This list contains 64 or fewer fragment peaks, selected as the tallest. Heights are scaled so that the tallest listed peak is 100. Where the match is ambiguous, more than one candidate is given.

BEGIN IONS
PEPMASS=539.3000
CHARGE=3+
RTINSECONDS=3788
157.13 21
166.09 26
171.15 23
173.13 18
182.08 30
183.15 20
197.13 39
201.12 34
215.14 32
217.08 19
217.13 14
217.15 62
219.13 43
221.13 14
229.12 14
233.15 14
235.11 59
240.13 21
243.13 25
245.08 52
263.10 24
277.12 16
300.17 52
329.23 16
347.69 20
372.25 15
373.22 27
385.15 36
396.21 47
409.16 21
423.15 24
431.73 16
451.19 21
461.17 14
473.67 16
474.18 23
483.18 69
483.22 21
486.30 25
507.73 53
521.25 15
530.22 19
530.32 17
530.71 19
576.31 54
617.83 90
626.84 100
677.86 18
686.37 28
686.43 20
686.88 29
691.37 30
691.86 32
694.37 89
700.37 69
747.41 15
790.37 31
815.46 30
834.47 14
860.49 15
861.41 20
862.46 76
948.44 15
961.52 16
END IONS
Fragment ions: 217.15 = y2 +VV, 240.13 = b2 +[-17.0265]-QK, 747.41 = b6, 860.49 = b7 +L, 576.31 = b9++ +YQ, 626.84 = b10++ +T, 700.37 = b11++ +F, 617.83 = b10-H2O++, 691.37 = b11-H2O++, 691.86 = b11-NH3++
Peptide matches:
  [-17.0265]-QKKEIHLYQTFVV (99%)
Chemical formula: C77H118N18O20
Monoisotopic mass: 1614.8770 Da
Mass error: +0.7 ppm
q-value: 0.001
From protein: Cytokine receptor common subunit gamma (IL2RG, P31785)
Residues: 118-130
Species: Homo sapiens
Order not fixed by the main ion series: Q1-K2, K3-H6, Y8-Q9

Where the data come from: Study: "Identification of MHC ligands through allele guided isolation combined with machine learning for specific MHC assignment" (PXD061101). Source organism: Homo sapiens. Sample details: strain: LP-1; material: cell line MHC class I immunopeptides; extract: 35% acetonitrile C18 elution. The peptides went into the measurement without being digested by a protease. Instrument and fragmentation method: Q Exactive, HCD.